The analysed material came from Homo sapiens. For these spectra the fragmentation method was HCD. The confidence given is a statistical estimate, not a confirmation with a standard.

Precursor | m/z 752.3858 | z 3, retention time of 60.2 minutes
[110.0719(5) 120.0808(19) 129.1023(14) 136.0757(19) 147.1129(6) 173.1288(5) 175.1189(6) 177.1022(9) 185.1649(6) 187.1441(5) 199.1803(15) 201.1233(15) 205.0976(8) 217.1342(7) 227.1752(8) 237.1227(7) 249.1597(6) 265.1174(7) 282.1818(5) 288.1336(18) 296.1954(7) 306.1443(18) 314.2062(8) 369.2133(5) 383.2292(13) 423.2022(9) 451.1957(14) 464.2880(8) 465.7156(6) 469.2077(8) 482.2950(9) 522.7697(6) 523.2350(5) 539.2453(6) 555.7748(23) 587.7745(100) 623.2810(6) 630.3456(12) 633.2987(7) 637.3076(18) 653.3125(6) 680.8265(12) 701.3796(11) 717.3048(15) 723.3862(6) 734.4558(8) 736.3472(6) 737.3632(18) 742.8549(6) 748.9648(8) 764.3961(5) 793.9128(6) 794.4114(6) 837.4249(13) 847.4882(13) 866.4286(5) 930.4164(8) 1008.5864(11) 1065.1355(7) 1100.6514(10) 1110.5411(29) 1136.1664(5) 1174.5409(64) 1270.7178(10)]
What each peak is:
110.07	H immonium
120.08	F immonium
136.08	Y immonium
173.13	IS-CO internal
175.12	y1
177.10	a2
199.18	LL-CO internal
201.12	IS internal
205.10	b2
227.18	LL internal
237.12	TY-CO internal
265.12	TY internal
288.13	b3-H2O
296.20	ISL-H2O internal
306.14	b3
314.21	ISL internal
451.20	b4-H2O
465.72	y10(2+)
469.21	b4
523.24	y5
539.25	y11(2+)
555.77	y12-CH4SO(2+)
587.77	y12(2+)
637.31	y13(2+)
653.31	y7-CH4SO
680.83	y14(2+)
717.30	y7
737.36	y15(2+)
764.40	b7-H2O
793.91	y16(2+)
794.41	y16(2+) isotope
837.42	y17(2+)
930.42	y10
1110.54	y12-CH4SO
1174.54	y12
Plausible peptides: {"GFTYISLLSVPFGGVGHSGM(ox)GR": "90%"}
Modified residues: oxidation on M20
Chemical formula: C102H155N27O29S
Precursor error: +6.7 ppm
Matched intensity: 70%
Cleavages seen: 14 of 21
Protein: Aldehyde dehydrogenase family 3 member B2 (ALDH3B2, P48448)
Observed mass: 2254.136 Da
Order not shown by the fragments: G1-F2, G13-V15, G16-H17, S18-G21